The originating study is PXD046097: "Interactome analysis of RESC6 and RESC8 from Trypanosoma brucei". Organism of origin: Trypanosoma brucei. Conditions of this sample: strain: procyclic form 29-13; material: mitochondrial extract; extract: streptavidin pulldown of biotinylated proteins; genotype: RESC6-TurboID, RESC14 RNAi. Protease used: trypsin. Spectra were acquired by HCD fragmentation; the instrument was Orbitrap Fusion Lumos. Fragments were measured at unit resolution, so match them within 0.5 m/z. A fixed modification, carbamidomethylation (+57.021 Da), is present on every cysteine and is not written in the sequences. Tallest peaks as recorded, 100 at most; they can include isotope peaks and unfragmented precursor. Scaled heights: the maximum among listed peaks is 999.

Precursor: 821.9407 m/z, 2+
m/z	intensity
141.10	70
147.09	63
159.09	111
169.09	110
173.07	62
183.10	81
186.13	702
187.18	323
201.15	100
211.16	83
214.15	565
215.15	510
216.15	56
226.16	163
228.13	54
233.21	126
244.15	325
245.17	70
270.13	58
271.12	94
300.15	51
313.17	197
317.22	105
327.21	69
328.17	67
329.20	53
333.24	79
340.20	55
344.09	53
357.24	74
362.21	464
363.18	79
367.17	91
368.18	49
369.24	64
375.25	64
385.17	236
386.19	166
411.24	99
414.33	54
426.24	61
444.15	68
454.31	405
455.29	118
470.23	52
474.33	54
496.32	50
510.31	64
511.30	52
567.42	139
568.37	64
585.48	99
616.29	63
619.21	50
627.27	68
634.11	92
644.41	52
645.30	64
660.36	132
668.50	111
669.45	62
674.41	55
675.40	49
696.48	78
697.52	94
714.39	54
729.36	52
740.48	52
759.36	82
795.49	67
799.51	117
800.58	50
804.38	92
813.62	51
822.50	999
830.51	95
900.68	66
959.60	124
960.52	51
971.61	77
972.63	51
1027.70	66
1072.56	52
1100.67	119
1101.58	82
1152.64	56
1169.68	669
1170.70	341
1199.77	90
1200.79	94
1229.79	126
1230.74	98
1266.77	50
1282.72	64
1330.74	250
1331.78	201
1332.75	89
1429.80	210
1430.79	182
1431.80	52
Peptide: NVVTSDDLMTLPLPK
Reliability: almost certain
Chemical formula: C72H123N17O24S; Error: +1.3 ppm; Share of listed intensity explained: 35%; Bonds covered: 11 of 14; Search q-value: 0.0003; Species: Trypanosoma brucei; Neutral mass: 1641.867 Da; Residues the ladder does not order: N1-V2, S5-D6, D7-L8
Labelled peaks: 147.09 y1+ | 186.13 a2+ | 214.15 b2+ | 226.16 y2-H2O+ | 244.15 y2+ | 313.17 b3+ | 340.20 y3-NH3+ | 357.24 y3+ | 414.33 b4+ | 454.31 y4+ | 455.29 y4+ iso1 | 567.42 y5+ | 568.37 y5+ iso1 | 616.29 b6+ | 668.50 y6+ | 669.45 y6+ iso1 | 714.39 b7-NH3+ | 799.51 y7+ | 800.58 y7+ iso1 | 1027.70 y9+ | 1229.79 y11+ | 1230.74 y11+ iso1 | 1330.74 y12+ | 1331.78 y12+ iso1 | 1429.80 y13+ | 1430.79 y13+ iso1